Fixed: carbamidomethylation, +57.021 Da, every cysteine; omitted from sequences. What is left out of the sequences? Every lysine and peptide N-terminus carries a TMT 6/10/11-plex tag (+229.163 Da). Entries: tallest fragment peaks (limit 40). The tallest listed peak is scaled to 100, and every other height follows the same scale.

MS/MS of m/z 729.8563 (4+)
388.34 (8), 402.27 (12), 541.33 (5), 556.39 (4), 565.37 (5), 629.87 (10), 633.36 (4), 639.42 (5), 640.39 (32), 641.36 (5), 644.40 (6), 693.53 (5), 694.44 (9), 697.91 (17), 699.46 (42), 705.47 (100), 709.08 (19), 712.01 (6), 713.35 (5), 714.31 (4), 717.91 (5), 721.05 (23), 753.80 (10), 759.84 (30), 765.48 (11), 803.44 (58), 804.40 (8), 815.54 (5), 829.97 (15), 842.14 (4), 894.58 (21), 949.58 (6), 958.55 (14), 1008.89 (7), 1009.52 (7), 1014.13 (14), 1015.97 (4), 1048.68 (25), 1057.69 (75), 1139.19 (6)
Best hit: HSSVYPTQEELEAVQNM[Oxidation]VSHTER (confidence 0.90)
Modified residues: oxidation on M17; Theoretical neutral mass: 2915.3922 Da; Mass error: +1.3 ppm; Share of listed intensity explained: 77%; Protein: Interleukin enhancer-binding factor 3 (ILF3, Q12906); Position in protein: 18-40; Order taken from the database: H1-S3, A13-R23
Assignments:
388.34 8 ?
402.27 12 b(5) 2+
541.33 5 b(3)
556.39 4 ?
565.37 5 b(8) 2+
629.87 10 b(9) 2+
633.36 4 ?
639.42 5 y(16) 3+
640.39 32 b(4)
641.36 5 b(4) iso1
644.40 6 y(11) 2+
693.53 5 ?
694.44 9 b(10) 2+
697.91 17 ?
699.46 42 ?
705.47 100 y(18) 3+
709.08 19 y(12) 2+
712.01 6 ?
713.35 5 ?
714.31 4 ?
717.91 5 ?
721.05 23 ?
753.80 10 y(19)-H2O 3+
759.84 30 y(19) 3+
765.48 11 y(13) 2+
803.44 58 b(5)
804.40 8 b(5) iso1
815.54 5 b(12) 2+
829.97 15 y(14) 2+
842.14 4 ?
894.58 21 y(15) 2+
949.58 6 y(16)-H2O 2+
958.55 14 y(16) 2+
1008.89 7 y(17) 2+
1009.52 7 ?
1014.13 14 ?
1015.97 4 ?
1048.68 25 y(18)-H2O 2+
1057.69 75 y(18) 2+
1139.19 6 y(19) 2+

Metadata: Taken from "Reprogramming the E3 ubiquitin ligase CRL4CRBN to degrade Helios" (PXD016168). Derived from Homo sapiens. Conditions of this sample: run type: fraction series; strain: Jurkat; material: cells; health: T-cell acute lymphoblastic leukemia cell line; time: 4 hours; tmt channels: vehicle (DMSO) x3, ALV1 1 µM, ALV2 1 µM; fraction: 5. The proteins had been digested by trypsin. For these measurements the instrument was Orbitrap Fusion Lumos and fragmentation was done by CID. Expect fragment mass errors of up to 0.5 m/z.